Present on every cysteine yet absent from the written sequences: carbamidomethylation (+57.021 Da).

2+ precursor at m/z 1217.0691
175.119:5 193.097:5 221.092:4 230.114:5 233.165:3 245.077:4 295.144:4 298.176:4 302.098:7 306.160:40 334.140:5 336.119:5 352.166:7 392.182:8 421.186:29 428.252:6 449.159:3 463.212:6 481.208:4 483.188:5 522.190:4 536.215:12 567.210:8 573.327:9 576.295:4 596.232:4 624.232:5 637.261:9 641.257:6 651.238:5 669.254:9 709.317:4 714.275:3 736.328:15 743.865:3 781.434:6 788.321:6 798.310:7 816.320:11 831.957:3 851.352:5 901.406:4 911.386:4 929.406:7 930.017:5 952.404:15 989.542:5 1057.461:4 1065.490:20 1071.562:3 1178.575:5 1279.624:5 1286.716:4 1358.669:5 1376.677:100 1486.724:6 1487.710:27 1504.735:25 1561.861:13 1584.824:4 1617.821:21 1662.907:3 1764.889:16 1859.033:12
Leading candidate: GYDEGFFIQPTIITDVTN(+0.98)DMR
Match confidence: 0.99
Alternatives: none
PTMs: deamidation on N18 | Elemental formula: C108H161N25O37S | Theoretical neutral mass: 2432.1206 Da | Mass error: +1.3 ppm | Explained intensity: 77% | Backbone bonds with an ion: 17 of 20 | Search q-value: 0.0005 | From protein: Aldehyde dehydrogenase family protein (GPY51_05675, A0A6L9JKY3) | Location: 370-390 | Neutral mass: 2432.124 Da
Fragment matches:
175.119 5 y1
193.097 5 a2
221.092 4 b2
230.114 5 n/a
233.165 3 n/a
245.077 4 internal-DE
295.144 4 internal-FF
298.176 4 n/a
302.098 7 internal-DEG
306.160 40 y2
334.140 5 internal-EGF
336.119 5 b3
352.166 7 internal-GFF
392.182 8 n/a
421.186 29 y3
428.252 6 n/a
449.159 3 n/a
463.212 6 n/a
481.208 4 internal-EGFF
483.188 5 n/a
522.190 4 n/a
536.215 12 y4
567.210 8 n/a
573.327 9 n/a
576.295 4 n/a
596.232 4 n/a
624.232 5 n/a
637.261 9 y5
641.257 6 a6
651.238 5 b6-H2O
669.254 9 b6
709.317 4 n/a
714.275 3 n/a
736.328 15 y6
743.865 3 y13-H2O²⁺
781.434 6 n/a
788.321 6 a7
798.310 7 b7-H2O
816.320 11 b7
831.957 3 n/a
851.352 5 y7
901.406 4 a8
911.386 4 b8-H2O
929.406 7 b8
930.017 5 n/a
952.404 15 y8
989.542 5 n/a
1057.461 4 b9
1065.490 20 y9
1071.562 3 n/a
1178.575 5 y10
1279.624 5 y11
1286.716 4 n/a
1358.669 5 y12-H2O
1376.677 100 y12
1486.724 6 y13-H2O
1487.710 27 y13-NH3
1504.735 25 y13
1561.861 13 n/a
1584.824 4 n/a
1617.821 21 y14
1662.907 3 n/a
1764.889 16 y15
1859.033 12 n/a

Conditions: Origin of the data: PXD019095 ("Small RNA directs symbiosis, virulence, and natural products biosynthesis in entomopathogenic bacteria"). The sample was sourced from Photorhabdus laumondii. Cleaved with trypsin. Tandem mass spectra were obtained on Q Exactive.